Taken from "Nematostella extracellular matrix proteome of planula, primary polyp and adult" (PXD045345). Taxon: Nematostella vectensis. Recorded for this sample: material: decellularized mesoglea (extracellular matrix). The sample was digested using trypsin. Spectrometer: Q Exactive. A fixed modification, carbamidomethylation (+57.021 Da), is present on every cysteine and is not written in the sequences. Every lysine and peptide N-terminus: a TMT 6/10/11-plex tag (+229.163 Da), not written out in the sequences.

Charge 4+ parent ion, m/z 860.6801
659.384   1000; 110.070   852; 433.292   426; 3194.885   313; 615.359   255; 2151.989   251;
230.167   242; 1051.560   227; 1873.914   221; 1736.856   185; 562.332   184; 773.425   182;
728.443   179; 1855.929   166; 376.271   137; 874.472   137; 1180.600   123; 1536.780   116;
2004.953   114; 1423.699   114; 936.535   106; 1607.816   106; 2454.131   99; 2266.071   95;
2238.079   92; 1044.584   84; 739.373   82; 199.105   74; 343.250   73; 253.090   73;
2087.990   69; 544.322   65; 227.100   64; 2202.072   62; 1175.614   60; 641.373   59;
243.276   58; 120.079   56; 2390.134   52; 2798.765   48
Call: IASNIAHDEGWLAEHMM(ox)IMGLTNPEGK (moderate, 80%) or IASNIAHDEGWLAEHM(ox)MIMGLTNPEGK (very weak, 15%)
The fragments leave the site open.
Assigned peaks (best match):
376.271,y1 +K
433.292,y2 +G
562.332,y3 +E
659.384,y4 +P
773.425,y5 +N
874.472,y6 +T
1044.584,y8 +GL
1175.614,y9 +M
343.250,b1 +I
615.359,b4 +ASN
728.443,b5 +I
936.535,b7 +AH
1051.560,b8 +D
1180.600,b9 +E
1423.699,b11 +GW
1536.780,b12 +L
1607.816,b13 +A
1736.856,b14 +E
1873.914,b15 +H
2004.953,b16 +M
2151.989,b17 +M(ox)
544.322,y3-H2O
641.373,y4-H2O
2087.990,b17-CH4SO
199.105,PE-CO internal
227.100,PE internal
253.090,HD internal
110.070,imm. H
230.167,cleaved tag